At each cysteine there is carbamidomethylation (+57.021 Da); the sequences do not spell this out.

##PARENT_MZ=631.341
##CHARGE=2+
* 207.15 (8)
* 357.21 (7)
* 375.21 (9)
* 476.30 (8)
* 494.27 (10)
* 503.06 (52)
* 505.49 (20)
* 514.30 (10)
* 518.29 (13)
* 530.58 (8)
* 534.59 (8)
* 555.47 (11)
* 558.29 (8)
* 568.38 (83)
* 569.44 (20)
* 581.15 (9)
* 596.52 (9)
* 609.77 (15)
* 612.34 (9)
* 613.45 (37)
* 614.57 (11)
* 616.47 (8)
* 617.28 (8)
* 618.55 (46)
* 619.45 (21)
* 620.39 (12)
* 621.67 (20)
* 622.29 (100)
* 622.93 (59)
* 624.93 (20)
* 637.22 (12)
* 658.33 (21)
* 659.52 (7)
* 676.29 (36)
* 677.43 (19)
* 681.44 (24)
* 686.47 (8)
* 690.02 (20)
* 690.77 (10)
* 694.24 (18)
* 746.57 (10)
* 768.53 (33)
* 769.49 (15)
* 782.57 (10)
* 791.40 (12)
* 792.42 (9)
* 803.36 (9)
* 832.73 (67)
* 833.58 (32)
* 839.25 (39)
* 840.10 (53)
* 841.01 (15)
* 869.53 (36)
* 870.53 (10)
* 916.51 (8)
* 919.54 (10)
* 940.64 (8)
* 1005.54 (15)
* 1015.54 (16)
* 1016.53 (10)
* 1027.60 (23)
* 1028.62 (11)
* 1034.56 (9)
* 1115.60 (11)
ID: SFSATSIPNPLK
ID confidence: very strong
Mods: none | Formula: C57H92N14O18 | Calculated mass: 1260.6714 Da | Explained intensity: 40% | Bonds covered: 9 of 11 | Precursor neutral mass: 1260.667 Da | Residues the ladder does not order: S1-F2, P10-L11
Identified fragments:
207.15  a2
357.21  y3
375.21  b4-H2O
476.30  b5-H2O
494.27  b5
514.30  y10(2+)
568.38  y5
569.44  y5+i
581.15  b6
622.29  precursor-H2O(2+)
676.29  b7-H2O
677.43  b7-H2O+i
681.44  y6
694.24  b7
768.53  y7
769.49  y7+i
791.40  b8
869.53  y8
870.53  y8+i
940.64  y9
1027.60  y10
1028.62  y10+i
1115.60  b11

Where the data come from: The sample was prepared from Ceratopteris richardii. Sample details: run type: fraction series; material: frond extract; extract: native extract, size exclusion chromatography. The peptides come from proteins digested with trypsin. The spectra were recorded on Orbitrap Fusion. Fragment m/z values are accurate only to about 0.5.